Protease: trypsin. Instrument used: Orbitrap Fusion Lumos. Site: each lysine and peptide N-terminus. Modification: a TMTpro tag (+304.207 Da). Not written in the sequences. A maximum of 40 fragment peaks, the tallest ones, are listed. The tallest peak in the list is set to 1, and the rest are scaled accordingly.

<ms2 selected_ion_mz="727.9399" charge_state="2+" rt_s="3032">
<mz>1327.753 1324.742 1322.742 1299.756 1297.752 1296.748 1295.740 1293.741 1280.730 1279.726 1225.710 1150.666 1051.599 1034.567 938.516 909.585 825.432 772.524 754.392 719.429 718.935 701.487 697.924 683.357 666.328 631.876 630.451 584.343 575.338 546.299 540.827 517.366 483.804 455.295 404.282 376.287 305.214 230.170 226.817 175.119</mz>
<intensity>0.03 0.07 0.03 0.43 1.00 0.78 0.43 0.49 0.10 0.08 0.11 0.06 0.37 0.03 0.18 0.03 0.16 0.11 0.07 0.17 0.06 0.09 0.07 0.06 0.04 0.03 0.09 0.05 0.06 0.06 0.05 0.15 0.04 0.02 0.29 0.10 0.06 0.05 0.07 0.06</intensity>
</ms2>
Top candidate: VIIAAHGNSLR
Estimated probability: 0.99
Bond coverage: 10 of 10 | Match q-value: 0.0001 | Neutral mass: 1453.865 Da | Residues the ladder does not order: none
Annotated peaks: y1 (175.119) | intact tag (305.214) | a1 (376.287) | b1 (404.282) | b6²⁺ (455.295) | b7²⁺ (483.804) | b2 (517.366) | b8²⁺ (540.827) | y5 (546.299) | b9-H2O²⁺ (575.338) | b9²⁺ (584.343) | b3 (630.451) | b10-H2O²⁺ (631.876) | y6-NH3 (666.328) | y6 (683.357) | b4 (701.487) | p-H2O²⁺ (718.935) | p-NH3²⁺ (719.429) | y7 (754.392) | b5 (772.524) | y8 (825.432) | b6 (909.585) | y9 (938.516) | y10-NH3 (1034.567) | y10 (1051.599)